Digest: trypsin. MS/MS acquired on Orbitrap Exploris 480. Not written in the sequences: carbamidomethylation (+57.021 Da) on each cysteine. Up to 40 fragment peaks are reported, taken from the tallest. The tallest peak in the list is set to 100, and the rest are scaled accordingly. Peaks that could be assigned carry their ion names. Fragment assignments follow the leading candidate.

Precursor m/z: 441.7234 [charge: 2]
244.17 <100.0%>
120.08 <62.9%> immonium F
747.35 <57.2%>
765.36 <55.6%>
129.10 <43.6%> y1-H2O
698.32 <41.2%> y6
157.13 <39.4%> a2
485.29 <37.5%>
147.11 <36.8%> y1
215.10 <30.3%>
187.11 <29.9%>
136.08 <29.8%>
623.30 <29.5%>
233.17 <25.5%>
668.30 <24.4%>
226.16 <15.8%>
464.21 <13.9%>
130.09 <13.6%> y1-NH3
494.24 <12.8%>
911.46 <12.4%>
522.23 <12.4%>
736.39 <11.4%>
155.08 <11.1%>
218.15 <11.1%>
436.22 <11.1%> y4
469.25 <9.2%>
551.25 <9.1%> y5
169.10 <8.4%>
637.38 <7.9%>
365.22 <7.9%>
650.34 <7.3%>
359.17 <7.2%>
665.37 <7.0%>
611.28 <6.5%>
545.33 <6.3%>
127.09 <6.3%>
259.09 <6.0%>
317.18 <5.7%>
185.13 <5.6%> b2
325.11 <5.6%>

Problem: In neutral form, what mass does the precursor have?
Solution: Applying (m/z − 1.00728) × 2 yields 881.432 Da.

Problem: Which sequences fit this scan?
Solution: {"AIFDASMK": 0.98}

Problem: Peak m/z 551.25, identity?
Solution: The ion y5 gives the peak at m/z 551.25; it corresponds to the last 5 residues (DASMK), charge 1+.

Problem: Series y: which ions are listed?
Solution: y1, y4, y5 and y6.